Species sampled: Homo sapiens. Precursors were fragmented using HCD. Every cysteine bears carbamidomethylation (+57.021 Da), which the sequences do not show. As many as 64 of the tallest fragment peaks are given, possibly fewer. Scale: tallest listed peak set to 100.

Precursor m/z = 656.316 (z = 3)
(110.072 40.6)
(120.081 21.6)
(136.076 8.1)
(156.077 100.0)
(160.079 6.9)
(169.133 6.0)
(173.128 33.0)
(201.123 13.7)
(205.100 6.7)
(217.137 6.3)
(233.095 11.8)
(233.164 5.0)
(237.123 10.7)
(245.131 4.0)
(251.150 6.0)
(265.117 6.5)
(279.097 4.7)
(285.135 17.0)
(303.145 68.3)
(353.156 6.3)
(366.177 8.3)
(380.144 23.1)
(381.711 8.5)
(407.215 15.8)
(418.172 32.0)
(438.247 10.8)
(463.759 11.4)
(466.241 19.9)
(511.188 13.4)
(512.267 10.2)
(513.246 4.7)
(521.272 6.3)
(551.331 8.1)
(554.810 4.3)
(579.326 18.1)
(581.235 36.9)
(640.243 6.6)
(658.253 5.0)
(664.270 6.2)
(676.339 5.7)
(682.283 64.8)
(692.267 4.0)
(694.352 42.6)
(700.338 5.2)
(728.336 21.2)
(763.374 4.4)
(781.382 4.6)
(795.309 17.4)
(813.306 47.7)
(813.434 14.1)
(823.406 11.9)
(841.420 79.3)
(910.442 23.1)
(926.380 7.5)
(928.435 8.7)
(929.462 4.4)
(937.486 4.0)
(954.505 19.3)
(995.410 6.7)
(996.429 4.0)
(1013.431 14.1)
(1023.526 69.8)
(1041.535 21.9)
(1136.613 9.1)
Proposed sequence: ISQHLDFISIMTYDFH (very high)
Molecular formula: C91H131N21O26S; Theoretical neutral mass: 1965.9295 Da; Protein: Chitinase-3-like protein 1 (CHI3L1, P36222); Neutral mass: 1965.926 Da; Residues whose order the peaks leave open: I1-S2, Q3-H4, I10-M11
Peak annotations:
(110.072 40.6) imm(H)
(120.081 21.6) imm(F)
(136.076 8.1) imm(Y)
(156.077 100.0) y1+
(160.079 6.9) ?
(169.133 6.0) ?
(173.128 33.0) a2+
(201.123 13.7) b2+
(205.100 6.7) internal MT-CO
(217.137 6.3) internal IM-CO
(233.095 11.8) internal MT
(233.164 5.0) ?
(237.123 10.7) internal TY-CO
(245.131 4.0) internal IM
(251.150 6.0) internal HL
(265.117 6.5) internal TY
(279.097 4.7) internal YD
(285.135 17.0) y2-H2O+
(303.145 68.3) y2+
(353.156 6.3) internal SQH
(366.177 8.3) internal HLD
(380.144 23.1) internal TYD
(381.711 8.5) ?
(407.215 15.8) ?
(418.172 32.0) y3+
(438.247 10.8) a4+
(463.759 11.4) ?
(466.241 19.9) b4+
(511.188 13.4) internal MTYD
(512.267 10.2) b9-H2O++
(513.246 4.7) internal HLDF
(521.272 6.3) b9++
(551.331 8.1) a5+
(554.810 4.3) ?
(579.326 18.1) b5+
(581.235 36.9) y4+
(640.243 6.6) ?
(658.253 5.0) ?
(664.270 6.2) y5-H2O+
(676.339 5.7) b6-H2O+
(682.283 64.8) y5+
(692.267 4.0) ?
(694.352 42.6) b6+
(700.338 5.2) ?
(728.336 21.2) ?
(763.374 4.4) ?
(781.382 4.6) ?
(795.309 17.4) y6-H2O+
(813.306 47.7) ?
(813.434 14.1) ?
(823.406 11.9) b7-H2O+
(841.420 79.3) b7+
(910.442 23.1) ?
(926.380 7.5) ?
(928.435 8.7) ?
(929.462 4.4) ?
(937.486 4.0) b8-NH3+
(954.505 19.3) b8+
(995.410 6.7) ?
(996.429 4.0) ?
(1013.431 14.1) y8+
(1023.526 69.8) b9-H2O+
(1041.535 21.9) b9+
(1136.613 9.1) b10-H2O+